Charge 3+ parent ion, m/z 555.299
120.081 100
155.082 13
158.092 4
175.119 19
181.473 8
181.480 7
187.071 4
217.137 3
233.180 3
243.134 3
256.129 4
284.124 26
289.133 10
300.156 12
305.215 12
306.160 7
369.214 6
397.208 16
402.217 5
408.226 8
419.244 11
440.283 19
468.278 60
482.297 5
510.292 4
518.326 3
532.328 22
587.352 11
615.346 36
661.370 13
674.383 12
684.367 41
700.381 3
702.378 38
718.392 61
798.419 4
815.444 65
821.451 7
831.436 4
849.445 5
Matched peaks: 175.119: y1 +R | 306.160: y2 +M | 419.244: y3 +L | 532.328: y4 +L | 661.370: y5 +E | 718.392: y6 +G | 815.444: y7 +P | 408.226: y7^2 | 468.278: b1 +(+304.21)-Y | 615.346: b2 +F | 702.378: b3 +S | 849.445: b4 +F | 158.092: y1-NH3 | 289.133: y2-NH3 | 402.217: y3-NH3 | 700.381: y6-H2O | 798.419: y7-NH3 | 684.367: b3-H2O | 831.436: b4-H2O | 440.283: a1 | 587.352: a2 | 674.383: a3 | 821.451: a4 | 155.082: int(PG) | 187.071: int(GE) | 243.134: int(EL) | 284.124: int(PGE) | 300.156: int(GEL) | 397.208: int(PGEL) | 510.292: int(PGELL) | 120.081: immonium F | 305.215: whole tag
First choice: (+304.21)-YFSFPGELLMR (confidence 99%)
Formula: C73[13C]7H119N15[15N]2O19S
Intensity explained: 94%

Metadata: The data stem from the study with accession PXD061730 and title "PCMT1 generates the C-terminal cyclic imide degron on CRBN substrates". The study's record names Homo sapiens and Mus musculus. Recorded for this sample: run type: fraction series; material: hippocampus; tmt channels: wild type and Crbn knockout mice (4 each); fraction: 10. Digestion enzyme: trypsin. Acquisition: HCD on Orbitrap Eclipse.